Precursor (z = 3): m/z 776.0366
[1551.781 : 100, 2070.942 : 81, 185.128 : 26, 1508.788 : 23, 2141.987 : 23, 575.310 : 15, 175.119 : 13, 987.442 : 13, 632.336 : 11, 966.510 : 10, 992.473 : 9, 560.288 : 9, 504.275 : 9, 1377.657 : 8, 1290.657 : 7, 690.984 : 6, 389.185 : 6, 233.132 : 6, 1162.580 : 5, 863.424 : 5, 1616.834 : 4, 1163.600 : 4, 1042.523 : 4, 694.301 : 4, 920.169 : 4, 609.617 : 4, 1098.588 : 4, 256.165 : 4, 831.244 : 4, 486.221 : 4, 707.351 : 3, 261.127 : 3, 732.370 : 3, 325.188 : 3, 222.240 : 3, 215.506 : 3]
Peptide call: ALAPC[Carbamidomethyl]ELH[Carbamidomethyl]GVSEDDSIASIER
Estimated confidence: 20%
Competing matches: ALAPC[Carbamidomethyl]E[Carbamidomethyl]LHGVSEDDSIASIER (confidence 10%)
Peak annotations for the leading candidate: y18+ at 2070.942 | b2+ at 185.128 | y19+ at 2141.987 | y5+ at 575.310 | y1+ at 175.119 | y17++ at 987.442 | y4+ at 504.275 | y13+ at 1377.657 | y18+++ at 690.984 | int(PC[Carbamidomethyl]ELH[Carbamidomethyl]) at 694.301 | b3+ at 256.165

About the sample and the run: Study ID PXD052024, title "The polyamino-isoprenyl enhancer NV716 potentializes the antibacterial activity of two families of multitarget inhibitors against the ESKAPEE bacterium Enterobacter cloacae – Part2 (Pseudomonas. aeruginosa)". In terms of species, the sample is from Pseudomonas aeruginosa BWHPSA046. Conditions of this sample: strain: PAO1; material: total cell lysate; extract: streptavidin enrichment of desthiobiotin-clicked proteins. Proteolytic enzyme: trypsin. Which instrument? Q Exactive Plus. Charge deconvolution was applied to those fragments whose charge was readable.